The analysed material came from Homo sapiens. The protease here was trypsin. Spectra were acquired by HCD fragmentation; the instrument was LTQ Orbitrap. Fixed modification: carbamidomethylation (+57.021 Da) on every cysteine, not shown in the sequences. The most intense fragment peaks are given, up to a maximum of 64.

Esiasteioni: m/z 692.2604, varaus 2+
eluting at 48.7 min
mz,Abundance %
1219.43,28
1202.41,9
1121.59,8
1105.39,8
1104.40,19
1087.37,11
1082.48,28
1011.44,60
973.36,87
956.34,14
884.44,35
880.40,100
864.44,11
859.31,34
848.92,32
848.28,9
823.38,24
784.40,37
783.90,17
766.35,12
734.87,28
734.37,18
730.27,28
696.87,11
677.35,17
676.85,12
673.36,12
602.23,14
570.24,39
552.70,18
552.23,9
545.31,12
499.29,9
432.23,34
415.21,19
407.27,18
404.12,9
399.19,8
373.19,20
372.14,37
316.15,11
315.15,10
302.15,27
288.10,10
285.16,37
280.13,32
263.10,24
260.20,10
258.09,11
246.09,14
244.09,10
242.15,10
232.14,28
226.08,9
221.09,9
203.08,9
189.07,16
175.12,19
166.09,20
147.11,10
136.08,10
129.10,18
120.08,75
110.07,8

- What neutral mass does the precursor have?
  1382.506 Da [(m/z − 1.00728) × 2].

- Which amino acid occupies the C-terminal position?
  Phenylalanine (F).

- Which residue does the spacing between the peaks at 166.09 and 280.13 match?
  The residue matching the gap of 114.04 is asparagine (N), residue mass 114.04.

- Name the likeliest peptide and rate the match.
  CPNPTCENMNF, confident, 98%

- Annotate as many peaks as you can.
  - F immonium, 120.08
- y1, 166.09
- b2, 258.09
- y2-NH3, 263.10
- y2, 280.13
- b3, 372.14
- internal-CEN, 404.12
- b5-H2O, 552.23
- b5, 570.24
- internal-PTCEN, 602.23
- b6, 730.27
- b7, 859.31
- b8-NH3, 956.34
- b8, 973.36
- b9-NH3, 1087.37
- b9, 1104.40